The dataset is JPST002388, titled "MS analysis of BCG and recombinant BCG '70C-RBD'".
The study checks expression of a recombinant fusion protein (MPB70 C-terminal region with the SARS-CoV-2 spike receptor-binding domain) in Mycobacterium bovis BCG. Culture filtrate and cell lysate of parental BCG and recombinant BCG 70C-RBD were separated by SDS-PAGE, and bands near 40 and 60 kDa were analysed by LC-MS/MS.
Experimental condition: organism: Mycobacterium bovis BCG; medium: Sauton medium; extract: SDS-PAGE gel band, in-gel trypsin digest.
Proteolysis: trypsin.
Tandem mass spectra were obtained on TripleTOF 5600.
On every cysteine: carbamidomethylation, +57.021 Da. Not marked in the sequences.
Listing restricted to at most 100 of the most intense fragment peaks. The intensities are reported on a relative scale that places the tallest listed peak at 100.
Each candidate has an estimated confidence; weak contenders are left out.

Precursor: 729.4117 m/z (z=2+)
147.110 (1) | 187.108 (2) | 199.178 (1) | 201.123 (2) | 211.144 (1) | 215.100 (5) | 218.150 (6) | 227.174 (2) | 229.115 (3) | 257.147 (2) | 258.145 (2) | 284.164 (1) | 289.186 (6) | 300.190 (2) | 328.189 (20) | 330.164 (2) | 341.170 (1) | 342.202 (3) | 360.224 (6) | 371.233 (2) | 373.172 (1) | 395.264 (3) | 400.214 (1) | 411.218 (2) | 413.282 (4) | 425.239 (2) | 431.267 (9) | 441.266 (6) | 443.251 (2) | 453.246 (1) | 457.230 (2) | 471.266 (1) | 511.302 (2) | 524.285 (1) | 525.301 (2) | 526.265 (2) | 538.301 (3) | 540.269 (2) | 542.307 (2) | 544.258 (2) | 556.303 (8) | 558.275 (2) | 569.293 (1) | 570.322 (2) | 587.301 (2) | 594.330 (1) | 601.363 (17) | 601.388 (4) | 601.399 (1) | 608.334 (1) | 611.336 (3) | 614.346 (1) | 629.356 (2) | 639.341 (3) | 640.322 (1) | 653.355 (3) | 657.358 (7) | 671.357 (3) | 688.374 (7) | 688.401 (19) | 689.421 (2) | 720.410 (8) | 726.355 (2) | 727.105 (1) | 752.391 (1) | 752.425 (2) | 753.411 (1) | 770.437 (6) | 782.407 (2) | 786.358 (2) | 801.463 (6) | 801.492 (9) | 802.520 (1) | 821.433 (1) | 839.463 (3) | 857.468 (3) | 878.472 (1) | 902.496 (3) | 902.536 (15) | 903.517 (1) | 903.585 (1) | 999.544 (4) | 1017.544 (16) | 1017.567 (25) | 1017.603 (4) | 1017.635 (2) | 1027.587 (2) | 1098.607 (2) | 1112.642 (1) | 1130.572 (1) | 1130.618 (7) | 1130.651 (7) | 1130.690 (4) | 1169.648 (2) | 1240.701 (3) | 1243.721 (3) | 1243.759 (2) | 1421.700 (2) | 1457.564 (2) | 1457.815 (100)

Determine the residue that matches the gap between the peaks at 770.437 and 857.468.
A difference of 87.031 is observed; it matches serine (S), residue mass 87.032.

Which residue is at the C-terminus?
Lysine (K)

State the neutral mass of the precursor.
Applying (m/z − 1.00728) × 2 yields 1456.809 Da.

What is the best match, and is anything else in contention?
  VDLLDTLSGLAAAAK [0.99]

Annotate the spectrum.
147.110 -> y1, 218.150 -> y2, 289.186 -> y3, 360.224 -> y4, 431.267 -> y5, 601.363 -> y7, 688.401 -> y8, 801.492 -> y9, 902.536 -> y10, 1017.567 -> y11, 1130.651 -> y12, 1243.721 -> y13, 215.100 -> b2, 328.189 -> b3, 441.266 -> b4, 556.303 -> b5, 657.358 -> b6, 770.437 -> b7, 857.468 -> b8, 1027.587 -> b10, 1098.607 -> b11, 1169.648 -> b12, 1240.701 -> b13, 201.123 -> y2-NH3, 443.251 -> y10-NH3++, 999.544 -> y11-H2O, 1112.642 -> y12-H2O, 671.357 -> y14-NH3++, 639.341 -> b6-H2O, 752.425 -> b7-H2O, 839.463 -> b8-H2O, 187.108 -> a2, 300.190 -> a3, 413.282 -> a4, 629.356 -> a6, 720.410 -> precursor-H2O++, 258.145 -> internal LSG, 342.202 -> internal DLL, 371.233 -> internal LSGL, 457.230 -> internal DLLD

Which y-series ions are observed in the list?
y1, y2, y3, y4, y5, y7, y8, y9, y10, y11, y12 and y13.

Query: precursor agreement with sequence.
Theoretical m/z 729.4141; mass error -3.3 ppm.

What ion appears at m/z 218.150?
m/z 218.150 is identified as y2, representing the last 2 residues (AK), charge 1+.